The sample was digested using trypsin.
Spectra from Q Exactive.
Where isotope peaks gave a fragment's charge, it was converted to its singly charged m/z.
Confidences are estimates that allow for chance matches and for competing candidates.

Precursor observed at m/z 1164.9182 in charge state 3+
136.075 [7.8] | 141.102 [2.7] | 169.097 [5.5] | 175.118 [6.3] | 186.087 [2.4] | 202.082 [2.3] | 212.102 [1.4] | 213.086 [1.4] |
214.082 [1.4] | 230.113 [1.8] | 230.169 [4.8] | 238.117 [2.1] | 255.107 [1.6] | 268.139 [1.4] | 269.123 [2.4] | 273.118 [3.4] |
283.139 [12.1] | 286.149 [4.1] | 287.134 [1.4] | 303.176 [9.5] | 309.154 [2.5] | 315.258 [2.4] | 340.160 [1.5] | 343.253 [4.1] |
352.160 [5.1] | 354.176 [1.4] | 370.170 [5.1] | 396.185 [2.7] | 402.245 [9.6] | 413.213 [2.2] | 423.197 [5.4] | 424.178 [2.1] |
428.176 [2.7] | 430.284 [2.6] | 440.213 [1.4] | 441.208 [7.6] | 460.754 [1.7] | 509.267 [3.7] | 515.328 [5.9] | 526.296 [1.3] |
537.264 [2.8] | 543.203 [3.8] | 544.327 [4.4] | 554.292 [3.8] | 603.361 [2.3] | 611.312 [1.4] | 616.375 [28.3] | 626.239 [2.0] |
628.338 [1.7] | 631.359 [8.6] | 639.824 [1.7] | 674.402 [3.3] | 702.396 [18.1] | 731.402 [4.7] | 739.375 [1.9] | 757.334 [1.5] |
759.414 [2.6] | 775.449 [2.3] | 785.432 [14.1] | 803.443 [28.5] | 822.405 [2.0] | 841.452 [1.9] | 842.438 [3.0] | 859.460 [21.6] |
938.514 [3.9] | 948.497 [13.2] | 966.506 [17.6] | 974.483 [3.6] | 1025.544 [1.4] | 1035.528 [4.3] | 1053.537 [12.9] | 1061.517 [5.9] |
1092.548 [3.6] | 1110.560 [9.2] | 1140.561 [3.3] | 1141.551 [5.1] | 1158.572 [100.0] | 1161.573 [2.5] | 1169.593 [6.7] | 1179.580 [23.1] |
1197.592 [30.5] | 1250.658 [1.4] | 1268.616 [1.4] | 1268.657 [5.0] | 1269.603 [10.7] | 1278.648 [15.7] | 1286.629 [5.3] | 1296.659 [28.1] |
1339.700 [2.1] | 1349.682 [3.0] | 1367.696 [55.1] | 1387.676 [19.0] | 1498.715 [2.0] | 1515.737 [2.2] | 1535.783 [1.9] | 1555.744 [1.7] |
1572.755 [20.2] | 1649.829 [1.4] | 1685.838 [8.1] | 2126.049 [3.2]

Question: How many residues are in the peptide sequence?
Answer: Number of residues: 32.

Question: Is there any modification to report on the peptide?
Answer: Yes, this peptide carries a TMT 6/10/11-plex tag on the N-terminus.

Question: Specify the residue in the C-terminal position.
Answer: The residue is arginine (R).

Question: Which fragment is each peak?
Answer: y(10) (1158.57), b(12) (1367.70), b(10) (1197.59), b(6) (803.44), y(5) (616.38), b(11) (1296.66), b(10)-H2O (1179.58), y(7) (859.46), y(14) (1572.76), y(12) (1387.68), b(5) (702.40), b(7) (966.51), b(11)-H2O (1278.65), b(6)-H2O (785.43), b(7)-H2O (948.50), b(8) (1053.54), internal-PAN (283.14), y(11)-NH3 (1269.60), y(3) (402.25), y(2) (303.18), b(9) (1110.56), b(4) (631.36), y(15) (1685.84), Imm-Y (136.08), internal-PANSA (441.21), a(10) (1169.59), y(1) (175.12), y(9) (1061.52), y(4) (515.33), internal-AP (169.10), y(11) (1286.63), internal-PANS (370.17), y(10)-NH3 (1141.55), a(11) (1268.66), whole tag (230.17), y(6) (731.40), b(3) (544.33), b(8)-H2O (1035.53), b(1) (343.25), y(2)-NH3 (286.15), a(7) (938.51), internal-PSDQD (543.20), internal-PANSAL (554.29), b(9)-H2O (1092.55), y(8) (974.48), internal-NSA (273.12), a(5) (674.40), y(10)-H2O (1140.56), y(20) (2126.05), b(12)-H2O (1349.68), y(7)-NH3 (842.44), internal-QPSD (428.18), internal-AP-CO (141.10), b(2) (430.28), a(1) (315.26), internal-AN (186.09), internal-GQT-H2O (269.12), a(4) (603.36), a(6) (775.45), internal-SN (202.08), y(13) (1515.74), a(12) (1339.70), y(13)-NH3 (1498.72), y(7)-H2O (841.45), b(14) (1535.78), internal-QT (230.11), internal-NSA-H2O (255.11), y(11)-H2O (1268.62), b(15) (1649.83), internal-APAN (354.18), internal-GQT (287.13), internal-QT-H2O (212.10), a(8) (1025.54)

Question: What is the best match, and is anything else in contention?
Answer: (+229.16)-ISNSATYSGSVAPANSALGQTQPSDQDTLVQR
Estimated confidence: very strong, 99%

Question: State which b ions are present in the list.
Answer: b1, b2, b3, b4, b5, b6, b7, b8, b9, b10, b11, b12, b14 and b15.